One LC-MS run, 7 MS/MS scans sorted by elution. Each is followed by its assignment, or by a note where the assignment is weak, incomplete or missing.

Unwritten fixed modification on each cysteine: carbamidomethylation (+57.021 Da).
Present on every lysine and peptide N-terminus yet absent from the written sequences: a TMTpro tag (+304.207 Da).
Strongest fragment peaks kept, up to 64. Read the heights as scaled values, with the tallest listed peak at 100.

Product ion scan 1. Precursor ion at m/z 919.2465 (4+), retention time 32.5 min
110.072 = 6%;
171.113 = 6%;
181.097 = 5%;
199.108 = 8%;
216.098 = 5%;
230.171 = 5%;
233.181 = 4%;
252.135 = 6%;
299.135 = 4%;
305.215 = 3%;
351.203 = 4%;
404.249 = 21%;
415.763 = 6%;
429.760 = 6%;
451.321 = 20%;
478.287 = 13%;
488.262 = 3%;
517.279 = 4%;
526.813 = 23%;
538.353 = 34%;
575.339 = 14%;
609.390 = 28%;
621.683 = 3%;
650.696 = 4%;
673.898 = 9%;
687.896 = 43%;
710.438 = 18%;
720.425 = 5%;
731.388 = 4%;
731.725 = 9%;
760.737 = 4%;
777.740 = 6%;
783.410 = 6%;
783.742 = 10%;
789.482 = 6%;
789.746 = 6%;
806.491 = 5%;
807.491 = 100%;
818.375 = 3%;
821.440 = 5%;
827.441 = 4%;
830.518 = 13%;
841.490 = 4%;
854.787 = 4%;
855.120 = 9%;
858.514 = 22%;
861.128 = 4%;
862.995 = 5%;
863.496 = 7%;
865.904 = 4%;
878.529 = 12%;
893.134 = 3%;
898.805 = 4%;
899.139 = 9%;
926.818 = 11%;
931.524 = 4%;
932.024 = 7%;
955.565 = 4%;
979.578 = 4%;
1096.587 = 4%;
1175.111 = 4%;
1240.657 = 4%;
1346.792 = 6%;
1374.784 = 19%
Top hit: NRPSVPPPPQPPGVHSAGDSSLTNTAPTASK with an M+1 precursor (90%); NRPSVPPPPQPPGVHSAGDSSLTN(deam)TAPTASK (10%)
Modifications: only the fixed ones
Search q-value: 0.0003
Protein match: Rho GTPase-activating protein 17 (ARHGAP17, Q68EM7)
Fragment matches, taking the likeliest candidate: 451.321 y1 | 538.353 y2 | 609.390 y3 | 710.438 y4 | 807.491 y5 | 404.249 y5^2 | 878.529 y6 | 979.578 y7 | 827.441 y14^2 | 858.514 b5 | 429.760 b5^2 | 955.565 b6 | 478.287 b6^2 | 526.813 b7^2 | 575.339 b8^2 | 1374.784 b10 | 687.896 b10^2 | 862.995 b14^2 | 931.524 b15^2 | 1096.587 b19^2 | 731.388 b19^3 | 898.805 b24^3 | 789.482 y5-H2O | 841.490 b5-NH3 | 1175.111 b21-NH3^2 | 830.518 a5 | 1346.792 a10 | 171.113 int(PT-CO) | 181.097 int(PT-H2O) | 199.108 int(PT) | 216.098 int(TN) | 252.135 int(PPG) | 351.203 int(PPGV) | 488.262 int(PPGVH) | 517.279 int(PPPPQ) | 110.072 imm H | 305.215 whole tag | 731.725 b19^3 iso1 | 863.496 b14^2 iso1 | 899.139 b24^3 iso1 | 932.024 b15^2 iso1

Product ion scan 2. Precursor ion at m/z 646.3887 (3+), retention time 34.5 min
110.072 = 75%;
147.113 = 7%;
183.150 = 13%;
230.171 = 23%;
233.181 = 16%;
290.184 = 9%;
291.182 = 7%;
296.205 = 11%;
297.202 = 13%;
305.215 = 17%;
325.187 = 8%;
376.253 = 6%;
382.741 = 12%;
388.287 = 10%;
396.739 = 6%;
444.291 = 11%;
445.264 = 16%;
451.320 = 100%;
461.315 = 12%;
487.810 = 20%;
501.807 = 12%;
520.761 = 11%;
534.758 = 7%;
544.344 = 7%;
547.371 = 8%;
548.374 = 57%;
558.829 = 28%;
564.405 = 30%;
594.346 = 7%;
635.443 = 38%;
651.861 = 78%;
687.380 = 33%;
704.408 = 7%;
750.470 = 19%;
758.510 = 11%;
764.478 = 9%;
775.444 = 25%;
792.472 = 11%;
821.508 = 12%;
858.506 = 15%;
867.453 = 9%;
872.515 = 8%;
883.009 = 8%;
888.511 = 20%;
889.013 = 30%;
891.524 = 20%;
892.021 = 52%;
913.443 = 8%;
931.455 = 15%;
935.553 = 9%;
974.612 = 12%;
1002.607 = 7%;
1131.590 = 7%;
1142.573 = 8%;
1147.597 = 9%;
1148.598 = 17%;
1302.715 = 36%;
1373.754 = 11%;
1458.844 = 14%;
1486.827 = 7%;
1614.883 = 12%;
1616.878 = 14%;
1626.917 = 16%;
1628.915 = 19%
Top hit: RPYAPINAN(deam)AIK (99%)
Modifications: deamidation on N9
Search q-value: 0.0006
Protein match: Metastasis-associated protein MTA2 (MTA2, O94776)
Fragment matches: 451.320 y1 | 564.405 y2 | 635.443 y3 | 750.470 y4 | 821.508 y5 | 935.553 y6 | 461.315 b1 | 792.472 b4 | 396.739 b4^2 | 445.264 b5^2 | 1002.607 b6 | 501.807 b6^2 | 558.829 b7^2 | 594.346 b8^2 | 1302.715 b9 | 651.861 b9^2 | 1373.754 b10 | 687.380 b10^2 | 1486.827 b11 | 704.408 b3-NH3 | 775.444 b4-NH3 | 764.478 a4 | 974.612 a6 | 1458.844 a11 | 325.187 int(PIN) | 305.215 whole tag

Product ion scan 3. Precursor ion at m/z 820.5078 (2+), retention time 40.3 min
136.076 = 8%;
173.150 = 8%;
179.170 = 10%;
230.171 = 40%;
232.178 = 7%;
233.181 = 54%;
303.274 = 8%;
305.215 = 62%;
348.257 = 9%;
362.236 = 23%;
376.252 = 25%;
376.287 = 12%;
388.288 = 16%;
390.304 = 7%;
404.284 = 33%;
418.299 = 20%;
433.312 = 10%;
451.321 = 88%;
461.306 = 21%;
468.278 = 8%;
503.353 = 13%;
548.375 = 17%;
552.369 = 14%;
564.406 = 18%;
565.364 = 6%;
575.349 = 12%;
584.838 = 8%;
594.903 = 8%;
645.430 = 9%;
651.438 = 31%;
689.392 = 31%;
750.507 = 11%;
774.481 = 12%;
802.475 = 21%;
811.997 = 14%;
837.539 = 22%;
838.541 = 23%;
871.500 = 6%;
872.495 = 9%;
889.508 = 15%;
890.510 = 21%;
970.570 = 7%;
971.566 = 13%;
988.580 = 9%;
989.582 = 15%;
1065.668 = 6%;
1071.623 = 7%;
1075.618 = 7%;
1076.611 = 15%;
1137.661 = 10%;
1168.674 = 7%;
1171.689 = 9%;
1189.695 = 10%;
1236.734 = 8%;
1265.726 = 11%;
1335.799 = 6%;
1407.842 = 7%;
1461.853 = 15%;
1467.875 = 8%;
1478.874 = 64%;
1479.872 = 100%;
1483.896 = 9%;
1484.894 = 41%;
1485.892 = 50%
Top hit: GVNNISVSLK with an M+1 precursor (99%)
Modifications: only the fixed ones
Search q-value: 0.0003
Protein match: Neuron navigator 1 (NAV1, Q8NEY1)
Fragment matches: 451.321 y1 | 564.406 y2 | 651.438 y3 | 750.507 y4 | 837.539 y5 | 362.236 b1 | 461.306 b2 | 575.349 b3 | 689.392 b4 | 802.475 b5 | 889.508 b6 | 988.580 b7 | 1075.618 b8 | 871.500 b6-H2O | 970.570 b7-H2O | 433.312 a2 | 774.481 a5 | 305.215 whole tag | 838.541 y5 iso1 | 890.510 b6 iso1 | 971.566 b7-H2O iso1 | 989.582 b7 iso1

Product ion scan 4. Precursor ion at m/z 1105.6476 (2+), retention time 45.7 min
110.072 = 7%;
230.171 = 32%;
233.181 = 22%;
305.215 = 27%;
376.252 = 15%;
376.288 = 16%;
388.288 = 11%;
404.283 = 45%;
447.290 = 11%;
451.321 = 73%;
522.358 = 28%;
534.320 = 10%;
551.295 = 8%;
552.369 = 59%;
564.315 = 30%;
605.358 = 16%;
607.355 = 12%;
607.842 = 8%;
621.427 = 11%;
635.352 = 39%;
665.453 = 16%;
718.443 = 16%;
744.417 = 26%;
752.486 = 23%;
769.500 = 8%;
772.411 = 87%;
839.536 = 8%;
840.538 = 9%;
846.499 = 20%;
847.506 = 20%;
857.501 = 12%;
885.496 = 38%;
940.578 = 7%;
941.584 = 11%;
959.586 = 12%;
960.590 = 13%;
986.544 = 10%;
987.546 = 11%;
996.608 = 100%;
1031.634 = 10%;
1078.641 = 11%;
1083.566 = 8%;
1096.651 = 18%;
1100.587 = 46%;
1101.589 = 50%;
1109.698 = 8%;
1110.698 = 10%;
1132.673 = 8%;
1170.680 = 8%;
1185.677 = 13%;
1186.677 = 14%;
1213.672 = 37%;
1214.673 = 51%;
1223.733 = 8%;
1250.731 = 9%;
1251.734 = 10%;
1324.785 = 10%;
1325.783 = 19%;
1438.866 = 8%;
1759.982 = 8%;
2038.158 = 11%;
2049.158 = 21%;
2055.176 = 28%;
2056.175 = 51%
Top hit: VCAHITNIPFSITK with an M+1 precursor (90%)
Modifications: only the fixed ones
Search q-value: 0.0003
Protein match: RNA-binding protein 12 (RBM12, Q9NTZ6)
Fragment matches: 451.321 y1 | 552.369 y2 | 665.453 y3 | 752.486 y4 | 996.608 y6 | 1109.698 y7 | 1223.733 y8 | 1324.785 y9 | 404.283 b1 | 564.315 b2 | 635.352 b3 | 772.411 b4 | 885.496 b5 | 986.544 b6 | 1100.587 b7 | 1213.672 b8 | 1083.566 b7-NH3 | 376.288 a1 | 607.355 a3 | 744.417 a4 | 857.501 a5 | 1185.677 a8 | 110.072 imm H | 305.215 whole tag | 987.546 b6 iso1 | 1101.589 b7 iso1 | 1110.698 y7 iso1 | 1186.677 a8 iso1 | 1214.673 b8 iso1 | 1325.783 y9 iso1

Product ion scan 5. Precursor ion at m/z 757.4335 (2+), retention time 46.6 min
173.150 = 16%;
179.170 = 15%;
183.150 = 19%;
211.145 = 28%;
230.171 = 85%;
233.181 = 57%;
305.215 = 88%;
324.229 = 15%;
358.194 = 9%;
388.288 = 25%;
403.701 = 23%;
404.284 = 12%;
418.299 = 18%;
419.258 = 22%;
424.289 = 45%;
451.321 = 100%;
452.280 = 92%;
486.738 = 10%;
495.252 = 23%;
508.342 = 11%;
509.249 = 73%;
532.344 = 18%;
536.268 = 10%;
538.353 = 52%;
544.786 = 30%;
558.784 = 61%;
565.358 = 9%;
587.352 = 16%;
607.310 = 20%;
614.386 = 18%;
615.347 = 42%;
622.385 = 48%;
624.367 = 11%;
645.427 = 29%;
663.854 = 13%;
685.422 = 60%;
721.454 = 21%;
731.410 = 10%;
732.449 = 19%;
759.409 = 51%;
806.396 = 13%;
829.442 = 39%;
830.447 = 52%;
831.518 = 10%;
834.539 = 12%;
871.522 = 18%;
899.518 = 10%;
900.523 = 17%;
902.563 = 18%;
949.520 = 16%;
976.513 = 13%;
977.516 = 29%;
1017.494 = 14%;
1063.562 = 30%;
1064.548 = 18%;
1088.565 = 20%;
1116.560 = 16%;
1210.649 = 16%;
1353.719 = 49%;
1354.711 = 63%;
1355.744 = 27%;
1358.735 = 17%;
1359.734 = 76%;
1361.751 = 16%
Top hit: FYE(me)AFSK (85%)
Modifications: methylation on E3
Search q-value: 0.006
Protein match: Heat shock protein HSP 90-beta (HSP90AB1, P08238)
Fragment matches: 451.321 y1 | 538.353 y2 | 685.422 y3 | 899.518 y5 | 452.280 b1 | 615.347 b2 | 829.442 b4 | 976.513 b5 | 424.289 a1 | 587.352 a2 | 305.215 whole tag

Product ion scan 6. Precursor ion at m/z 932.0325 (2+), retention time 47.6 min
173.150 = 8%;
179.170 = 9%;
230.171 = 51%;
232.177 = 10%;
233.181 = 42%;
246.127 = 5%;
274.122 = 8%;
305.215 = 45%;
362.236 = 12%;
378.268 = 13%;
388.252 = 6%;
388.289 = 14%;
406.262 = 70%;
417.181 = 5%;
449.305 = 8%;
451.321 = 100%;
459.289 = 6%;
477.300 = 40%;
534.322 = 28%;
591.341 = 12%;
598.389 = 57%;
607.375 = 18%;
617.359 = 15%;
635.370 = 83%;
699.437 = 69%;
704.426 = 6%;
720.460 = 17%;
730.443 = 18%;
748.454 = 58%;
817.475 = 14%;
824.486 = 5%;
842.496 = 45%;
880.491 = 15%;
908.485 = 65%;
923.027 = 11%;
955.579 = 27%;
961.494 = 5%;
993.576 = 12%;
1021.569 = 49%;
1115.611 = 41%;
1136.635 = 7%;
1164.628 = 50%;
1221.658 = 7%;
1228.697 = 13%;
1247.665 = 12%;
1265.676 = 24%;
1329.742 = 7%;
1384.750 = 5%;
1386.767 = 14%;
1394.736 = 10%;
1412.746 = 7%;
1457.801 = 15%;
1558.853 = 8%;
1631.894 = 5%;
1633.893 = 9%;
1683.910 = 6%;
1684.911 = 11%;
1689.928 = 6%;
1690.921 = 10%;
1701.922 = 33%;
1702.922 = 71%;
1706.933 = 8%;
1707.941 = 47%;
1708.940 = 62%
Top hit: TAGTICLE(me)TFK (90%)
Modifications: methylation on E8
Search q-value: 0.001
Fragment matches: 451.321 y1 | 598.389 y2 | 699.437 y3 | 842.496 y4 | 955.579 y5 | 1115.611 y6 | 1228.697 y7 | 1329.742 y8 | 1386.767 y9 | 1457.801 y10 | 406.262 b1 | 477.300 b2 | 534.322 b3 | 635.370 b4 | 748.454 b5 | 908.485 b6 | 1021.569 b7 | 1164.628 b8 | 1265.676 b9 | 1412.746 b10 | 824.486 y4-H2O | 459.289 b2-H2O | 617.359 b4-H2O | 730.443 b5-H2O | 1247.665 b9-H2O | 1394.736 b10-H2O | 378.268 a1 | 449.305 a2 | 607.375 a4 | 720.460 a5 | 880.491 a6 | 993.576 a7 | 1136.635 a8 | 1384.750 a10 | 923.027 precursor-H2O^2 | 246.127 int(IC-CO) | 274.122 int(IC) | 417.181 int(CLE(me)) | 305.215 whole tag

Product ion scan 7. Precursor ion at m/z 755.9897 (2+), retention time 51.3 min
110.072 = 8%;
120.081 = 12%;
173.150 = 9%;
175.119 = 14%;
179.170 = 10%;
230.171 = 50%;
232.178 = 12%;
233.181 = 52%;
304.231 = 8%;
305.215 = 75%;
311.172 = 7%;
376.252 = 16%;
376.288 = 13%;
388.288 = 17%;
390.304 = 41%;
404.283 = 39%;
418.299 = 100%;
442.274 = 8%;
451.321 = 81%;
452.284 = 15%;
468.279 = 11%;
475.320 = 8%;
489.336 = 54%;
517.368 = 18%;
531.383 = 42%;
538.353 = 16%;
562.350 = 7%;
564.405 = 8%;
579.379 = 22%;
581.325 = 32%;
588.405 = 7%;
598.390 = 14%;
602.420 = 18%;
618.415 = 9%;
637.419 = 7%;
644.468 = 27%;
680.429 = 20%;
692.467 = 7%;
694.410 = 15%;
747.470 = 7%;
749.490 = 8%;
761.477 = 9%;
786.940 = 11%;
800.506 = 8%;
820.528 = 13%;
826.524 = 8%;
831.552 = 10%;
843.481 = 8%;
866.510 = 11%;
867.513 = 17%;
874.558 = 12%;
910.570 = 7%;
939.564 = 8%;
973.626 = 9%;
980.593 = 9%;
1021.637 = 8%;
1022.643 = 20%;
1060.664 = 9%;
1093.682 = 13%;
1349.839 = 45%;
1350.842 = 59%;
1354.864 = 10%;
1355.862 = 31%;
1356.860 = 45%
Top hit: VLTE(me)LVSK (40%)
Fragment matches: 451.321 y1 | 538.353 y2 | 637.419 y3 | 404.283 b1 | 517.368 b2 | 618.415 b3 | 761.477 b4 | 874.558 b5 | 973.626 b6 | 1060.664 b7 | 376.288 a1 | 747.470 precursor-NH3^2 | 305.215 whole tag

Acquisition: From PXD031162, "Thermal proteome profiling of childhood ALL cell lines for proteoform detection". The biological source of the sample is Homo sapiens. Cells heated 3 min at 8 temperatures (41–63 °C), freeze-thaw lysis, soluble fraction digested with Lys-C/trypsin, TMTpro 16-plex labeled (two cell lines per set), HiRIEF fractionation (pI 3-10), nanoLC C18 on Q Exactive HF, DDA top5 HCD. The sample: material: cells; health: childhood B cell precursor acute lymphoblastic leukemia; extract: soluble protein after heat treatment; fraction: 56. Enzymatic digestion was performed using trypsin. The measurements used Q Exactive HF as the mass spectrometer and HCD for fragmentation.